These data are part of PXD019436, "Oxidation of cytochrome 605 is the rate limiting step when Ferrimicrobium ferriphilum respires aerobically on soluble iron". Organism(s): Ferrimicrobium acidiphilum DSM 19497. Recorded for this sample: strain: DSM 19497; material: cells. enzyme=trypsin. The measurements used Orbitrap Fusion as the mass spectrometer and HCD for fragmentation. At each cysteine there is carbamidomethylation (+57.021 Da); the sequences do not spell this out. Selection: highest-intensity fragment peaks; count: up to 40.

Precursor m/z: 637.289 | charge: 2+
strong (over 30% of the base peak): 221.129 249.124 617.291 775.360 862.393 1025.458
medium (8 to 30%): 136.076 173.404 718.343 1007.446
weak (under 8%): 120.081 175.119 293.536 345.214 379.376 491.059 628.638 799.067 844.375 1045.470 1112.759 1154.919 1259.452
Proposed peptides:
1. TFYSGTPETDR [0.99]
Modifications: none
Elemental formula: C55H80N14O21
Calculated monoisotopic mass: 1272.5622 Da
Backbone bonds with an ion: 6 of 10
Protein: Nuclease SbcCD subunit D (FEAC_26500, A0A0D8FTP4)
Residues: 206-216
Taxon: Ferrimicrobium acidiphilum
Stretches of unproven order: T1-F2, P7-D10
Peaks accounted for:
y9: 1025.458
a2: 221.129
y8: 862.393
y5: 617.291
y7: 775.360
b2: 249.124
imm(Y): 136.076
y9-H2O: 1007.446
y6: 718.343
y8-H2O: 844.375
y1: 175.119
imm(F): 120.081